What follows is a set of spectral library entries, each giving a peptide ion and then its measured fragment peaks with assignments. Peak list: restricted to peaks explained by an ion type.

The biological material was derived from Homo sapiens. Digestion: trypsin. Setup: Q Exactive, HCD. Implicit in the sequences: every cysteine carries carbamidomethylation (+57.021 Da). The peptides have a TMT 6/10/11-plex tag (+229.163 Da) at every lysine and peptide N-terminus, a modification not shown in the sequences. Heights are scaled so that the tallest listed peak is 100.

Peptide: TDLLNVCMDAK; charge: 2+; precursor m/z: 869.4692
230.171 100 whole tag
331.219 8 b1
376.277 41 y1
446.246 60 b2
447.312 51 y2
559.330 27 b3
562.342 8 y3
672.414 21 b4
693.382 7 y4
786.457 34 b5
853.412 20 y5
860.954 8 precursor-NH3++
885.524 14 b6
952.484 9 y6
1066.525 14 y7
1291.627 16 b9
Estimated probability: 99%